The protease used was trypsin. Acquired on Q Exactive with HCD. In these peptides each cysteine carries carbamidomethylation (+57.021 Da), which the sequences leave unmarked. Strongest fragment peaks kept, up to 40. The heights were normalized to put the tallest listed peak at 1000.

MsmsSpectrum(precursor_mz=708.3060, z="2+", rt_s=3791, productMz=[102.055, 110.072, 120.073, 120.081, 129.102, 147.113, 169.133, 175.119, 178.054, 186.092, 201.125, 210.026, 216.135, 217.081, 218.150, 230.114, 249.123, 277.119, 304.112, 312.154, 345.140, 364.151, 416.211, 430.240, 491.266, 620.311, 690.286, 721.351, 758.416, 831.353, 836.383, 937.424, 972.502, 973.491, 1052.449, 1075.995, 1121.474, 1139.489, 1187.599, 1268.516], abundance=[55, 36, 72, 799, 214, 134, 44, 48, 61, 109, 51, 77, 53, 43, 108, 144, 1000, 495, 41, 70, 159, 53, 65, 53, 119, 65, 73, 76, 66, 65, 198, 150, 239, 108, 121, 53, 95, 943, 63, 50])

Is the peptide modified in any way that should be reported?
No, nothing to report.

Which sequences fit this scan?
FESDTDTECIAK, probability 0.99

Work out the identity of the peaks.
102.055 E immonium; 120.081 F immonium; 129.102 y_1-H2O; 147.113 y_1; 201.125 y_2-NH3; 217.081 internal ES; 218.150 y_2; 249.123 a_2; 277.119 b_2; 304.112 internal SDT; 364.151 b_3; 491.266 y_4; 620.311 y_5; 721.351 y_6; 836.383 y_7; 937.424 y_8; 1052.449 y_9; 1121.474 y_10-H2O; 1139.489 y_10; 1268.516 y_11

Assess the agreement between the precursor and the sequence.
The calculated value is m/z 708.3034, and the resulting error is +3.7 ppm.

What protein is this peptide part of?
Glutamine--fructose-6-phosphate aminotransferase [isomerizing] (GFA1, P14742), residues 135 to 146.

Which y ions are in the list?
y1, y2, y4, y5, y6, y7, y8, y9, y10 and y11.